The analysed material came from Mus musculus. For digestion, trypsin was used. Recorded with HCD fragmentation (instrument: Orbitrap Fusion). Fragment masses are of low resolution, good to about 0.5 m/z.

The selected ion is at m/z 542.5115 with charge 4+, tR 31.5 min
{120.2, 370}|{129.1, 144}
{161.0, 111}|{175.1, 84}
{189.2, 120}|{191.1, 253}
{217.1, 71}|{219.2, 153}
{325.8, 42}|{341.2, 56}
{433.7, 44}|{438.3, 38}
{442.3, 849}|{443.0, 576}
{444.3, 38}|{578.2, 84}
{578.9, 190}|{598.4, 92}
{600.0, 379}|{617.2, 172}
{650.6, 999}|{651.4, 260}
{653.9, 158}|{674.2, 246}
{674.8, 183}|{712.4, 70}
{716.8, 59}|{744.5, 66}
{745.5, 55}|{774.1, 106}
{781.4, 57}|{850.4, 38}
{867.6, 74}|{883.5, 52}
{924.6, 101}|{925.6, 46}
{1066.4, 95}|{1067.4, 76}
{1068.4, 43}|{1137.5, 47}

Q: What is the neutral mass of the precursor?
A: Evaluating 4 × (m/z − 1.00728) gives 2166.017 Da.

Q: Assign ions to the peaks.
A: Imm-F = 120.2 | y1+ = 175.1 | a2+ = 191.1 | b2+ = 219.2 | y7++ = 442.3 | y11+++ = 443.0 | y10++ = 600.0 | y17+++ = 650.6 | y18+++ = 674.2 | y13++ = 774.1 | y7+ = 883.5 | y16++ = 924.6 | b10+ = 1066.4 | b10+ M+1 = 1067.4

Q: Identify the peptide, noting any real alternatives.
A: FATDGEGYKPCDPQVIRDR
P(correct): 99%
Also possible: none close

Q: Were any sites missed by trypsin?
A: 1, located after R17.

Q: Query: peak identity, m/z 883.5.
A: The peak at m/z 883.5 comes from y7+, that is, the last 7 residues (PQVIRDR), charge 1+.

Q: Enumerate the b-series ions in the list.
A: b2 and b10.